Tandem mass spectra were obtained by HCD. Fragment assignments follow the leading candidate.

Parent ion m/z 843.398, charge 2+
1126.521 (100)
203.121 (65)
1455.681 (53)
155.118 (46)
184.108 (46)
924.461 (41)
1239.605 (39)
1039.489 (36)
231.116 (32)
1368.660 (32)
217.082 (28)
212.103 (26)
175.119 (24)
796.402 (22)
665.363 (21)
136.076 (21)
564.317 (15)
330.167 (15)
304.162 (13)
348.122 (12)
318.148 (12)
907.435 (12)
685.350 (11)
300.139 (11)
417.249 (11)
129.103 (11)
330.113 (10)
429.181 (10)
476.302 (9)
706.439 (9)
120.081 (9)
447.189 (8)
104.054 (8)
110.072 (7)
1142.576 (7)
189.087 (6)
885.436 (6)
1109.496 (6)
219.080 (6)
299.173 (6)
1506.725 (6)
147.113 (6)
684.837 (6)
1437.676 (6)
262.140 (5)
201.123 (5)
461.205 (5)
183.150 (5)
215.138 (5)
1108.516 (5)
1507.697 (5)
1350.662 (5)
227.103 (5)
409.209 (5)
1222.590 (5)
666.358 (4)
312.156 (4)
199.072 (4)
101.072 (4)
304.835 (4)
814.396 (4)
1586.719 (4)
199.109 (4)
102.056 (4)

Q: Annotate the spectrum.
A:
* 101.072 = Q immonium
* 102.056 = E immonium
* 104.054 = M immonium
* 120.081 = F immonium
* 175.119 = y1
* 189.087 = int. SE-28
* 199.072 = int. SE-18
* 201.123 = int. LS
* 203.121 = a2
* 217.082 = int. SE
* 219.080 = int. MS
* 231.116 = b2
* 300.139 = b3-18
* 304.162 = y2
* 312.156 = int. SEL-18
* 318.148 = b3
* 330.113 = int. MSE-18
* 330.167 = int. SEL
* 348.122 = int. MSE
* 417.249 = y3
* 429.181 = b4-18
* 447.189 = b4
* 461.205 = int. MSEL
* 564.317 = y4
* 665.363 = y5
* 796.402 = y6
* 907.435 = y7-17
* 924.461 = y7
* 1039.489 = y8
* 1108.516 = y9-18
* 1109.496 = y9-17
* 1126.521 = y9
* 1239.605 = y10
* 1368.660 = y11
* 1437.676 = y12-18
* 1455.681 = y12
* 1586.719 = y13

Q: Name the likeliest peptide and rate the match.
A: VMSELSDQMTFIER
Confidence: 99%